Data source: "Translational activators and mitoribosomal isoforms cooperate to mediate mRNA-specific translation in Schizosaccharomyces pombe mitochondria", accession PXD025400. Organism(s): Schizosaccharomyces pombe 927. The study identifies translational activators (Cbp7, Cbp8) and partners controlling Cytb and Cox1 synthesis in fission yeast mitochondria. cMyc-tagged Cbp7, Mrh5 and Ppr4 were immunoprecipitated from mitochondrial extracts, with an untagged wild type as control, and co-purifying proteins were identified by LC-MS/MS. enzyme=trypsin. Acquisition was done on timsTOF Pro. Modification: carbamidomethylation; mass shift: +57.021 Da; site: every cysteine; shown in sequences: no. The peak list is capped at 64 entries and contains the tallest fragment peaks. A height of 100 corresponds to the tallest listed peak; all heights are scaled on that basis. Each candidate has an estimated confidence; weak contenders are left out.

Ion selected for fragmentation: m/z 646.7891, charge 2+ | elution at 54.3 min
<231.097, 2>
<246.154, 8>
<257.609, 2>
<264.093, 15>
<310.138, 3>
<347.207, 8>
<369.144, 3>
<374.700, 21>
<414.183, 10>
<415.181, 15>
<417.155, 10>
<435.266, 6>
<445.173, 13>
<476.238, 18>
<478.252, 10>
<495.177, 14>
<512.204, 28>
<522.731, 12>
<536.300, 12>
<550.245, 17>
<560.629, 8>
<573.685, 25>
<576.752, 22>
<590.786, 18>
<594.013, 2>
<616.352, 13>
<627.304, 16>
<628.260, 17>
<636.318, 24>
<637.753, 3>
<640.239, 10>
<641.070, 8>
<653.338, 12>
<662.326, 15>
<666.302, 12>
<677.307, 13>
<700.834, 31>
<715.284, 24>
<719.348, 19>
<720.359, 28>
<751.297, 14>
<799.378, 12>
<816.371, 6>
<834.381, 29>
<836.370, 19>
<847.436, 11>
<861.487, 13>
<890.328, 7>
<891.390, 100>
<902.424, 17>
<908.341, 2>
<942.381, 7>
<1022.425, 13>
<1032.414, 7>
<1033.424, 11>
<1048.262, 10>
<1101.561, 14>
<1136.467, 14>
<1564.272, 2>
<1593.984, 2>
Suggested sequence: GVNMGDGWETAR
Certainty: confident
Error: +1.6 ppm
Share of listed intensity explained: 27%
From protein: Probable allantoicase (SPAC1F7.09c, Q09913)
Observed mass: 1291.564 Da
Peak identities: y2 = 246.154, y3 = 347.207, y4 = 476.238, y5 = 662.326, y6 = 719.348, y7 = 834.381, y8 = 891.390, y9 = 1022.425, y10 = 1136.467, y7-H2O = 816.371